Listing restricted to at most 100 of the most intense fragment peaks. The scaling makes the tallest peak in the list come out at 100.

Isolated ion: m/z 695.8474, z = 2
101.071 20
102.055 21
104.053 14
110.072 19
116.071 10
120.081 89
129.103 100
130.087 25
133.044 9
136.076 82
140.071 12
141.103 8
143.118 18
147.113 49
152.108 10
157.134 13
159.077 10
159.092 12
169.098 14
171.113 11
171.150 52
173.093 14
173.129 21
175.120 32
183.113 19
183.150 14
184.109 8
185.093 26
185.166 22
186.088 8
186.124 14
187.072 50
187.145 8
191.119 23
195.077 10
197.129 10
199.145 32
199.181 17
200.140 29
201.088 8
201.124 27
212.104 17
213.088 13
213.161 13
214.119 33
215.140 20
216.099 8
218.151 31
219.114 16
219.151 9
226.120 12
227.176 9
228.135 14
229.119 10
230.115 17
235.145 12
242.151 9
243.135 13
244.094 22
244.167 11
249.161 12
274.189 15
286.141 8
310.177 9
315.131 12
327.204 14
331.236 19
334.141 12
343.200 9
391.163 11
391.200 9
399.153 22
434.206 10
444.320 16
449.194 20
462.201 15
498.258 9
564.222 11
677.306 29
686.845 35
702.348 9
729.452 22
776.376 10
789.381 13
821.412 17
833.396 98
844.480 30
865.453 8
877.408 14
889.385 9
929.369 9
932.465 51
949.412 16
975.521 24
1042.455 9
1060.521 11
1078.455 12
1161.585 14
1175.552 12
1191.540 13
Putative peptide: QTGEMDGEVLLAK (secure)
Precursor error: -0.5 ppm
Cleavages seen: 8 of 12
Neutral mass: 1389.680 Da
Matched peaks: 147.113 [y1]; 218.151 [y2]; 331.236 [y3]; 444.320 [y4]; 729.452 [y7]; 844.480 [y8]; 975.521 [y9]; 1161.585 [y11]; 230.115 [b2]; 129.103 [y1-H2O]; 130.087 [y1-NH3]; 200.140 [y2-H2O]; 201.124 [y2-NH3]; 212.104 [b2-H2O]; 213.088 [b2-NH3]; 399.153 [b4-NH3]; 929.369 [b9-H2O]; 1042.455 [b10-H2O]; 101.071 [a1]; 686.845 [parent-H2O++]; 286.141 [internal GEV]; 102.055 [immonium E]; 104.053 [immonium M]

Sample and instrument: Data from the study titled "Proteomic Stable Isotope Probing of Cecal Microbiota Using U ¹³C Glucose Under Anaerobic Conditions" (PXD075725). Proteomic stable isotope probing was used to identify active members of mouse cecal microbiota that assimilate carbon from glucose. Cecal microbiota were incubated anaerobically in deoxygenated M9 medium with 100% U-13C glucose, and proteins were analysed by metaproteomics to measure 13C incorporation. Sample conditions: organism: mouse cecal microbiota; treatment: 100% U-13C glucose labelling; medium: deoxygenated M9 medium with 0.3 g/L sodium thioglycolate; setting: anaerobic incubation. Proteins were proteolysed with trypsin. Fragmentation was carried out by HCD, with Orbitrap Fusion Lumos as the instrument.